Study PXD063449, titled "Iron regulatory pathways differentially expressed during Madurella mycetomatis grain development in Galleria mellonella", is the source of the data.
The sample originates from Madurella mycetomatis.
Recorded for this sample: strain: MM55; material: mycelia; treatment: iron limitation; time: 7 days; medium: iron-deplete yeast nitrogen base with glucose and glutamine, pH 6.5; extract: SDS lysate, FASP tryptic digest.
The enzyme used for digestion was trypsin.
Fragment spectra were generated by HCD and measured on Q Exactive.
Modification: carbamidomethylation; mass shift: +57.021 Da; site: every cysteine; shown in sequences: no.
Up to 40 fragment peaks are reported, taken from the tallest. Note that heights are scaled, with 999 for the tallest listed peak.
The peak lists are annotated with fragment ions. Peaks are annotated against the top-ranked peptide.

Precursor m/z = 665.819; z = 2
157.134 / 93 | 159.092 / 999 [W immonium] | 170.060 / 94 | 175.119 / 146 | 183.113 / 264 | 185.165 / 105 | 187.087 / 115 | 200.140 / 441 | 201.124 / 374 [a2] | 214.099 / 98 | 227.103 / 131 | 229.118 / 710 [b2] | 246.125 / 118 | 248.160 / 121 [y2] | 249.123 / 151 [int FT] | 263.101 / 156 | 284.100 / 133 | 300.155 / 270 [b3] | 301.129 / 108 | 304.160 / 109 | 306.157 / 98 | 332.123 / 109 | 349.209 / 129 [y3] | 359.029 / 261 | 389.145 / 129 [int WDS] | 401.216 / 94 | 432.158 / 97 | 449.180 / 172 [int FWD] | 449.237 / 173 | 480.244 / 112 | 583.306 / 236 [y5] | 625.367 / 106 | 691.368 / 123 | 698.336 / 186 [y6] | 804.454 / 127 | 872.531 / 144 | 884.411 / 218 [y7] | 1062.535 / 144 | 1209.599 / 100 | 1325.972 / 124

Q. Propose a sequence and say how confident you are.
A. IDAFWDSFTTK (prob. 99%)

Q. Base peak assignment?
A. m/z 159.092 is W immonium: the immonium ion of tryptophan.

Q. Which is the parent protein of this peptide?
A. Calpain-B (MMYC01_203243, A0A175W759), residues 17 to 27.

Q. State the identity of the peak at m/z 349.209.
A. Peak m/z 349.209 -> y3: the last 3 residues (TTK), charge 1+.